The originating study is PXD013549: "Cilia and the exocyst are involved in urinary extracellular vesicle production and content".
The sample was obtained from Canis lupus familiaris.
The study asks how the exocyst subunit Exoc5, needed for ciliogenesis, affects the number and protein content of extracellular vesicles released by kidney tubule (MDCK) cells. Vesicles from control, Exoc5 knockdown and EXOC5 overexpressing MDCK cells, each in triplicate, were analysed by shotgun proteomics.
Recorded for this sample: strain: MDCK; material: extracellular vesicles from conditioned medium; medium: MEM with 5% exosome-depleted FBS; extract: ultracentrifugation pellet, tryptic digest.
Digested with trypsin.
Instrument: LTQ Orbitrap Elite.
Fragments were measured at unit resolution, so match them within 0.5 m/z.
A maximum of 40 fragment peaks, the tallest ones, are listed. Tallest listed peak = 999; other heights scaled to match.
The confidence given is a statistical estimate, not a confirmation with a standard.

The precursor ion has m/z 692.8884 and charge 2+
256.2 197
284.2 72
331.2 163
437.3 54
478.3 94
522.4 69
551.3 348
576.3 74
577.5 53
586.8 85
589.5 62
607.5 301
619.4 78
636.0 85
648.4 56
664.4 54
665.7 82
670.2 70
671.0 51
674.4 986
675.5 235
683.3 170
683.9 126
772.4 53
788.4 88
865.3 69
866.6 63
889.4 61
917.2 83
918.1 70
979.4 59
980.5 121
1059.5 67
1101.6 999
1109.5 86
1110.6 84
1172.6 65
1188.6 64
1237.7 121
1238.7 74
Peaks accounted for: 256.2 (a(2)+), 284.2 (b(2)+), 478.3 (b(4)-H2O+), 551.3 (y(10)++), 607.5 (y(11)++), 683.9 (precursor-H2O++), 889.4 (y(8)+), 979.4 (b(9)-NH3+), 1101.6 (y(10)+), 1109.5 (b(10)+)
Peptide: (+57.02)-LIPDSIGKDIEK, very low